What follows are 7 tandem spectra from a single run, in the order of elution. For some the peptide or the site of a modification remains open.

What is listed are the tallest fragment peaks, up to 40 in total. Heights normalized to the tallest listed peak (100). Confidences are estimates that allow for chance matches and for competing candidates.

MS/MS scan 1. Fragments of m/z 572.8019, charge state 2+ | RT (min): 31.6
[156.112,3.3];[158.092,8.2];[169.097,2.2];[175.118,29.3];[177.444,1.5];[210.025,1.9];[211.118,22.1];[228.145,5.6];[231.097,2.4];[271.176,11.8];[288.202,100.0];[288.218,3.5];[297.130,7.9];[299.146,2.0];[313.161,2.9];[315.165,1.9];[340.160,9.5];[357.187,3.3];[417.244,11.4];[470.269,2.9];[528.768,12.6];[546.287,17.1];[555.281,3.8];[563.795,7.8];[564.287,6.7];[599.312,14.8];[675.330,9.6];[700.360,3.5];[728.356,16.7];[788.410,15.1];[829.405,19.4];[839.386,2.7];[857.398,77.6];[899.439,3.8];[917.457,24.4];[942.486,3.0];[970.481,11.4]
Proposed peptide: ARQ(+0.98)LEEELR, probability 99%
Monoisotopic mass: 1143.5884 Da | Backbone bonds with an ion: 7 of 8 | Order taken from the database: A1-R2
Fragment matches: 175.118 [y(1)]; 288.202 [y(2)]; 417.244 [y(3)]; 546.287 [y(4)]; 675.330 [y(5)]; 788.410 [y(6)]; 917.457 [y(7)]; 228.145 [b(2)]; 357.187 [b(3)]; 470.269 [b(4)]; 599.312 [b(5)]; 728.356 [b(6)]; 857.398 [b(7)]; 970.481 [b(8)]; 158.092 [y(1)-NH3]; 271.176 [y(2)-NH3]; 899.439 [y(7)-H2O]; 528.768 [y(8)-NH3^2]; 211.118 [b(2)-NH3]; 340.160 [b(3)-NH3]; 839.386 [b(7)-H2O]; 700.360 [a(6)]; 829.405 [a(7)]; 942.486 [a(8)]; 563.795 [parent-H2O^2]; 564.287 [parent-NH3^2]

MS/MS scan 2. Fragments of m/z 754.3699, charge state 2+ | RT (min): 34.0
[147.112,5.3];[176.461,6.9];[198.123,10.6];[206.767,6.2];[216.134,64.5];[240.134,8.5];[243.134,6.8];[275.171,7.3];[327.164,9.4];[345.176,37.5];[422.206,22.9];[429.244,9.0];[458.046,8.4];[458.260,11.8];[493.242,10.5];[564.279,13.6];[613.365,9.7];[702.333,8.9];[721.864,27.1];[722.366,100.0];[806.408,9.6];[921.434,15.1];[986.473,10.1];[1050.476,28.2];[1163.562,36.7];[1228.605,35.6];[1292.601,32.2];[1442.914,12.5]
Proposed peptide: SKQ(+0.98)LEDELAAM(+15.99)QK, probability 99%
Monoisotopic mass: 1506.7236 Da | Backbone bonds with an ion: 10 of 12 | Order taken from the database: S1-K2, E7-L8
Fragment matches: 147.112 [y(1)]; 275.171 [y(2)]; 422.206 [y(3)]; 493.242 [y(4)]; 564.279 [y(5)]; 806.408 [y(7)]; 921.434 [y(8)]; 1050.476 [y(9)]; 1163.562 [y(10)]; 1292.601 [y(11)]; 216.134 [b(2)]; 345.176 [b(3)]; 458.260 [b(4)]; 702.333 [b(6)]; 429.244 [y(4)-CH4SO]; 613.365 [y(6)-CH4SO]; 986.473 [y(9)-CH4SO]; 1228.605 [y(11)-CH4SO]; 198.123 [b(2)-H2O]; 327.164 [b(3)-H2O]; 722.366 [parent-CH4SO^2]; 243.134 [internal Q(+0.98)L]

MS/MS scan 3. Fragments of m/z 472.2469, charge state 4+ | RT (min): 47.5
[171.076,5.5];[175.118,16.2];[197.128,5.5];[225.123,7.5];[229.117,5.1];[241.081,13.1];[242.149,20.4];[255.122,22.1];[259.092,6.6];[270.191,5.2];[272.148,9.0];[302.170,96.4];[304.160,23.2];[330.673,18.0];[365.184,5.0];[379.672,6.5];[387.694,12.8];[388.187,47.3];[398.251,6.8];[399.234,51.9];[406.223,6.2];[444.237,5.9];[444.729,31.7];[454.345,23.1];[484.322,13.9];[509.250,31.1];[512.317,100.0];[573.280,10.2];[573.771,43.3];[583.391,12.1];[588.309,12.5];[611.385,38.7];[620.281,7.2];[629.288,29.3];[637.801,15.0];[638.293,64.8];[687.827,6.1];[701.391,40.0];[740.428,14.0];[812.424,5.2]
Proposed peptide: RIQ(+0.98)LVEEELDRAQ(+0.98)ER, probability 98%
Monoisotopic mass: 1884.9541 Da | Backbone bonds with an ion: 11 of 14 | Order taken from the database: R1-I2, R11-Q13
Fragment matches: 175.118 [y(1)]; 304.160 [y(2)]; 330.673 [y(5)^2]; 388.187 [y(6)^2]; 444.729 [y(7)^2]; 509.250 [y(8)^2]; 573.771 [y(9)^2]; 638.293 [y(10)^2]; 687.827 [y(11)^2]; 270.191 [b(2)]; 399.234 [b(3)]; 512.317 [b(4)]; 611.385 [b(5)]; 740.428 [b(6)]; 379.672 [y(6)-NH3^2]; 629.288 [y(10)-H2O^2]; 484.322 [a(4)]; 583.391 [a(5)]; 229.117 [internal VE]; 241.081 [internal EE-H2O]; 259.092 [internal EE]

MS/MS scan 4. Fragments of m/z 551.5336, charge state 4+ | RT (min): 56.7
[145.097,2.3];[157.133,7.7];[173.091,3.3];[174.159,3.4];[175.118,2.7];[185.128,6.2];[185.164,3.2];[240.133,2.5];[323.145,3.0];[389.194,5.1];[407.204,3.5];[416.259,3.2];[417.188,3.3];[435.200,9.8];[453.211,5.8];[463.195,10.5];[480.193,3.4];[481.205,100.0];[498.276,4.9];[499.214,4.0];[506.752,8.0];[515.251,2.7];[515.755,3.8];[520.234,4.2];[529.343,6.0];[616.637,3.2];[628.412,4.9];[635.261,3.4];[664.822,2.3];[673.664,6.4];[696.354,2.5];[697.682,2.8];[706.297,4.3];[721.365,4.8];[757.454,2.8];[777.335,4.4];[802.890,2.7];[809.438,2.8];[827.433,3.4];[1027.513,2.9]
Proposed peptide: LATALQ(+0.98)KLEEAEKAADESER, probability 70% or LATALQKLEEAEKAADESER via the M+1 peak, probability 15%
The extra dalton could be deamidation or an isotope peak.
Fragment matches, assuming the first: 175.118 [y(1)]; 520.234 [y(4)]; 635.261 [y(5)]; 706.297 [y(6)]; 777.335 [y(7)]; 802.890 [y(14)^2]; 673.664 [y(18)^3]; 185.128 [b(2)]; 157.133 [a(2)]

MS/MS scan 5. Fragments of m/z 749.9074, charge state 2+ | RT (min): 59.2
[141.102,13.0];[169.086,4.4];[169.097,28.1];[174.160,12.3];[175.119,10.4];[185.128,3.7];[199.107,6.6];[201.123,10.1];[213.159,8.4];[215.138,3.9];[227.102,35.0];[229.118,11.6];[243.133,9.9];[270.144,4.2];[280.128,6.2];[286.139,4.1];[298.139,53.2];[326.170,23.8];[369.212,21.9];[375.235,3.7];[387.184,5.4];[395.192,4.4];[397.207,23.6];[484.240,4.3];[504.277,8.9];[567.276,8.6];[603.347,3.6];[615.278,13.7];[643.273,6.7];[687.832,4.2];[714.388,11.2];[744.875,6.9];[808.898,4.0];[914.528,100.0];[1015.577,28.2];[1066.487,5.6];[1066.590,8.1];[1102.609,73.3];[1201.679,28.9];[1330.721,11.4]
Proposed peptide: APQ(+0.98)VSTPTLVEISR, probability 99%
Monoisotopic mass: 1497.8039 Da | Backbone bonds with an ion: 10 of 13 | Order taken from the database: P7-L9, I12-S13
Fragment matches: 175.119 [y(1)]; 375.235 [y(3)]; 504.277 [y(4)]; 603.347 [y(5)]; 914.528 [y(8)]; 1015.577 [y(9)]; 1102.609 [y(10)]; 1201.679 [y(11)]; 1330.721 [y(12)]; 714.388 [y(13)^2]; 169.097 [b(2)]; 298.139 [b(3)]; 397.207 [b(4)]; 484.240 [b(5)]; 280.128 [b(3)-H2O]; 567.276 [b(6)-H2O]; 141.102 [a(2)]; 270.144 [a(3)]; 369.212 [a(4)]; 199.107 [internal TP]; 201.123 [internal IS]; 213.159 [internal LV]; 215.138 [internal TL]; 227.102 [internal PQ(+0.98)]; 229.118 [internal Q(+0.98)V]; 243.133 [internal EI]; 286.139 [internal STP]; 326.170 [internal PQ(+0.98)V]; 387.184 [internal STPT]

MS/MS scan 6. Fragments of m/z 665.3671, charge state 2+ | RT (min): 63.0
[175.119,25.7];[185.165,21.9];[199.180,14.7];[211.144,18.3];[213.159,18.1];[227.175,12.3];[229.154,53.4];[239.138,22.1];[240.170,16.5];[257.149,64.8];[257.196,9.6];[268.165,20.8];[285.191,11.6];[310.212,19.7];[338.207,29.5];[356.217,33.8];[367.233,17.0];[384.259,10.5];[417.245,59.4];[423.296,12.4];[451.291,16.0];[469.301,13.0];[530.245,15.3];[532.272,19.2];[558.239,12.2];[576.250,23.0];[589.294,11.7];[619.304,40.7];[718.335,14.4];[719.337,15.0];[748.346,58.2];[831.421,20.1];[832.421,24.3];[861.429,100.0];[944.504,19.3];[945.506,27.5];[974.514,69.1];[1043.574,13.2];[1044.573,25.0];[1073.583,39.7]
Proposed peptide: QRKAALEEVER via the M+1 peak, probability 45%
Fragment matches: 175.119 [y(1)]; 532.272 [y(4)]; 1044.573 [y(9)]

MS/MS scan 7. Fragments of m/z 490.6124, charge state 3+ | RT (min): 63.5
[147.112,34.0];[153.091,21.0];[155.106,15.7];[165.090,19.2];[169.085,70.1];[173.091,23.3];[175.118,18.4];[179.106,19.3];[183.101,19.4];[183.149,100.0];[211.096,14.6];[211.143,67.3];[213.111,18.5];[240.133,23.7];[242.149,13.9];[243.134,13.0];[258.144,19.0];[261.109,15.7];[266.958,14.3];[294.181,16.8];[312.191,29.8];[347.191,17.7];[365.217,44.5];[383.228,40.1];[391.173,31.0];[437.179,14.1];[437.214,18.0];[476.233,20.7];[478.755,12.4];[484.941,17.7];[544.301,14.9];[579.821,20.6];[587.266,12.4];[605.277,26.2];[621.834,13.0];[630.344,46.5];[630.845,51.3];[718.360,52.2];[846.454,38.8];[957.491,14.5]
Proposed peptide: (+26.02)-LATALQKLEEAEK, probability 90%
Monoisotopic mass: 1468.8137 Da | Backbone bonds with an ion: 9 of 12 | Order taken from the database: L1-A2, L5-Q6, A11-E12
Fragment matches: 147.112 [y(1)]; 347.191 [y(3)]; 476.233 [y(4)]; 605.277 [y(5)]; 718.360 [y(6)]; 846.454 [y(7)]; 544.301 [y(9)^2]; 579.821 [y(10)^2]; 630.344 [y(11)^2]; 211.143 [b(2)]; 312.191 [b(3)]; 383.228 [b(4)]; 258.144 [y(2)-H2O]; 587.266 [y(5)-H2O]; 957.491 [y(8)-NH3]; 478.755 [y(8)-H2O^2]; 621.834 [y(11)-NH3^2]; 294.181 [b(3)-H2O]; 365.217 [b(4)-H2O]; 183.149 [a(2)]; 173.091 [internal AT]; 242.149 [internal LQ]; 243.134 [internal LE]; 630.845 [y(11)^2 13C]

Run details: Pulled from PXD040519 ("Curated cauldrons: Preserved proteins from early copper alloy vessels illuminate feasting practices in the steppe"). Origin (species): Ovis aries. Experimental condition: material: food residue from copper-alloy cauldron; setting: archaeological burial context; site: Inozemtsevo cauldron. Digestion enzyme: trypsin. Measured on Q Exactive.